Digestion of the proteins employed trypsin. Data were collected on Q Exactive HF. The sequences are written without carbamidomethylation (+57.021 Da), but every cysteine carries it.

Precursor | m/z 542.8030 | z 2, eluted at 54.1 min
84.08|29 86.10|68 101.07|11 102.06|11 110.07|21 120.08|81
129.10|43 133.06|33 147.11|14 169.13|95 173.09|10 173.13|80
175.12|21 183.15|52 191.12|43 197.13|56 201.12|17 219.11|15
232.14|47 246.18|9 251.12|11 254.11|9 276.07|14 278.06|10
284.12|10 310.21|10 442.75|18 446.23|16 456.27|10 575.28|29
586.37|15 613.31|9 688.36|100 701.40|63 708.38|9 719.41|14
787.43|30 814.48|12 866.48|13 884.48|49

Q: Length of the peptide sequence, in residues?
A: Number of residues: 10.

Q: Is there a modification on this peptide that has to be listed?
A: No reportable modification.

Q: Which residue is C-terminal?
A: Arginine (R)

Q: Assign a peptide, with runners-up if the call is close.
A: TVPVLEVDGR (99%)

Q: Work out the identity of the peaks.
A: {"y6": 688.36, "int. VP-28": 169.13, "a2": 173.13, "immonium L/I": 86.10, "int. VP": 197.13, "y8": 884.48, "y2": 232.14, "y7": 787.43, "y5": 575.28, "y1": 175.12, "y8^2+": 442.75, "b2": 201.12, "y4": 446.23, "y8-18": 866.48, "immonium E": 102.06, "int. PVL": 310.21}

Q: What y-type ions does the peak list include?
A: y1, y2, y4, y5, y6, y7 and y8.

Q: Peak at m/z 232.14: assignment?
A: m/z 232.14: y2, the last 2 residues (GR), charge 1+.